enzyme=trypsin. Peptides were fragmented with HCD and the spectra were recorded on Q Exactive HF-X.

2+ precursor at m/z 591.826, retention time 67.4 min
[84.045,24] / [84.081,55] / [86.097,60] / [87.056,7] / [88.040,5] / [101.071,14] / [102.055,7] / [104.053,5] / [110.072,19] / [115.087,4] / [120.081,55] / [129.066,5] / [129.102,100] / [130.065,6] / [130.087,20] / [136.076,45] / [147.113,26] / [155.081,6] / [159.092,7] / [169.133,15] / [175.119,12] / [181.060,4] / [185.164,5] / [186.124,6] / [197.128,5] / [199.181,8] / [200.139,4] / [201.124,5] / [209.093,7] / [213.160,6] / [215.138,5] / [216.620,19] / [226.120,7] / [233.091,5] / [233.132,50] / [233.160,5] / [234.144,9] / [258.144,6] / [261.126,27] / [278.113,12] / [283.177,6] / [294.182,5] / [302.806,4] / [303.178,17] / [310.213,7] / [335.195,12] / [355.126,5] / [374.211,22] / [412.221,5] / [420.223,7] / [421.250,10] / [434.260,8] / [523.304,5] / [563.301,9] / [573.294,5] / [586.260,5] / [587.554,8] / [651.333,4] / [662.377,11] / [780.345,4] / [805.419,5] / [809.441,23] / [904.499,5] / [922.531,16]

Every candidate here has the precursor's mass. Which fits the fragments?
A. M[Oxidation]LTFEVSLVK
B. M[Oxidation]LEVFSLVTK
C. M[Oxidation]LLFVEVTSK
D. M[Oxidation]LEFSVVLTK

Candidate C, M[Oxidation]LLFVEVTSK. Compare the matched b and y ions: 3 for A, 3 for B, 10 for C and 3 for D.

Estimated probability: 0.99
Peaks accounted for: imm E-H2O (84.05), imm K-NH3 (84.08), imm L/I (86.10), imm E (102.06), imm M (104.05), imm F (120.08), y1-H2O (129.10), y1-NH3 (130.09), y1 (147.11), b2-CH4SO (197.13), a2 (233.13), y2 (234.14), b2 (261.13), b3-CH4SO (310.21), y3 (335.20), b3 (374.21), y4 (434.26), y5 (563.30), y6 (662.38), y7 (809.44), y8-H2O (904.50), y8 (922.53)